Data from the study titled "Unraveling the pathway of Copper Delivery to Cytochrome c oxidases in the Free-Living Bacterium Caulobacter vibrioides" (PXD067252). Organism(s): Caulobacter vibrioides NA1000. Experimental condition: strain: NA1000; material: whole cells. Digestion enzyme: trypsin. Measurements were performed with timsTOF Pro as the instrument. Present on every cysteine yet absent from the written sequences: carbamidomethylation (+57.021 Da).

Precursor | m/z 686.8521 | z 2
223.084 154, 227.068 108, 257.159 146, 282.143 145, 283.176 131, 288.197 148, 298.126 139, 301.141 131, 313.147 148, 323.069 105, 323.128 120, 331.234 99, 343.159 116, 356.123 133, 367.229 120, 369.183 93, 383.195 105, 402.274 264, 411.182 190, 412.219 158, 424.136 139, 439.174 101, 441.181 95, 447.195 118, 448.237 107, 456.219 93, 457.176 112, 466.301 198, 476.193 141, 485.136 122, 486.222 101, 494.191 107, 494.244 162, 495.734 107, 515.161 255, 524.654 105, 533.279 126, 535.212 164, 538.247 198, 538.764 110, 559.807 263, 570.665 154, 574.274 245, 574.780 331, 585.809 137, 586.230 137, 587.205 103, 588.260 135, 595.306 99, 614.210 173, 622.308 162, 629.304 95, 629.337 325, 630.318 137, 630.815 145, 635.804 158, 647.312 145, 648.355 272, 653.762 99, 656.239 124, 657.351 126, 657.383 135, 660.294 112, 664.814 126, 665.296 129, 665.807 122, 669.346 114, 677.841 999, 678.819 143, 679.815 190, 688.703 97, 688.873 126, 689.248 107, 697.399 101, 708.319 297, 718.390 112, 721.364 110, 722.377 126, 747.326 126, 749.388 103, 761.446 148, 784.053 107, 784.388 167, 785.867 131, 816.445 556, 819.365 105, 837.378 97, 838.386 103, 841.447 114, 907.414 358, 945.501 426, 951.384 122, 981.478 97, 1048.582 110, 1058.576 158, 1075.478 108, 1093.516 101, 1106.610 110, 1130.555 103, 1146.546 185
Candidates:
  QDAIEDAEVALAK, fairly high
Mods: none; Elemental formula: C58H97N15O23; Theoretical neutral mass: 1371.6882 Da; Cleavages seen: 5 of 12; Organism: Caulobacter vibrioides; Precursor neutral mass: 1371.690 Da; Order not fixed by the main ion series: Q1-A3, D6-V9, L11-K13
Peak identities: 677.841 (precursor-H2O++), 816.445 (y8), 945.501 (y9), 402.274 (y4), 411.182 (b4-NH3), 1058.576 (y10), 227.068 (b2-NH3), 331.234 (y3)